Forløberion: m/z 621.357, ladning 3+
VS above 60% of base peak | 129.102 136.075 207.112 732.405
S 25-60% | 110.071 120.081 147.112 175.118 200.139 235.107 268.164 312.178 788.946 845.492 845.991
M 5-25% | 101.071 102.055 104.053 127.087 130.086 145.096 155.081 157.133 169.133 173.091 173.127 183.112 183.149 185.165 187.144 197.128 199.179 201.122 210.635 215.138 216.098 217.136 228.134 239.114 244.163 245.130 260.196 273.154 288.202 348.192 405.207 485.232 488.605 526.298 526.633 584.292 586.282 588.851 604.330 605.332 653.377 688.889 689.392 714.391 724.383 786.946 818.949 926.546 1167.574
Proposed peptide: ATLLSAEHIVIATGGRPR (secure, 99%)
Modifications: none
Molecular formula: C81H140N26O24
Intensity explained: 37%
Taxon: Mus musculus
Peak labels: {"imm. E": 102.055, "imm. H": 110.071, "a2": 145.096, "b2-H2O": 155.081, "b2": 173.091, "y1": 175.118, "internal TGG": 216.098, "b3-H2O": 268.164, "y15^3": 526.298, "y15^3 iso1": 526.633, "y11^2": 588.851, "y12^2": 653.377, "y13^2": 688.889, "b14^2": 689.392, "y7": 714.391, "y14^2": 732.405, "b16-H2O^2": 786.946, "y15^2": 788.946, "y16^2": 845.492, "y16^2 iso1": 845.991, "y9": 926.546}

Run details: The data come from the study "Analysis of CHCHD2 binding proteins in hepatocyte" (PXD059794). Species: Mus musculus. Conditions of this sample: material: primary hepatocytes; genotype: overexpression of human CHCHD2 (adenovirus); extract: co-immunoprecipitation eluate. The digest was prepared with trypsin. MS instrument: Q Exactive HF.